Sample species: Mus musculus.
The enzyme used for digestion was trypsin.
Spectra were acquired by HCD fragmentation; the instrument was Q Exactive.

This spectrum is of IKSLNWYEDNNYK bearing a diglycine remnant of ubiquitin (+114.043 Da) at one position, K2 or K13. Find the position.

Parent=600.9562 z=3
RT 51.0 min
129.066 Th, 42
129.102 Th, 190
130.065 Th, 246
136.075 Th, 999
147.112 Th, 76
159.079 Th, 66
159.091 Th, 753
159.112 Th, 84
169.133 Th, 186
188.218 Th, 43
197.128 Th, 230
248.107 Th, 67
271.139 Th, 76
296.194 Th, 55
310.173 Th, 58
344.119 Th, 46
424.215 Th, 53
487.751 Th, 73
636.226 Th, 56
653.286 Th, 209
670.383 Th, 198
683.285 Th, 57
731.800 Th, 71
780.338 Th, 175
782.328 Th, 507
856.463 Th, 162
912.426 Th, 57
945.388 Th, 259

Looking at y5 at 653.286, y6 at 782.328 and y7 at 945.388, the match is with K2, not with K13. So it is K2: IK(gg)SLNWYEDNNYK.

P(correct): 0.99
Identified fragments:
147.112 → y1
310.173 → y2
424.215 → y3
653.286 → y5
782.328 → y6
945.388 → y7
670.383 → b5
856.463 → b6
129.102 → y1-18
344.119 → DNN internal
136.075 → imm Y
159.091 → imm W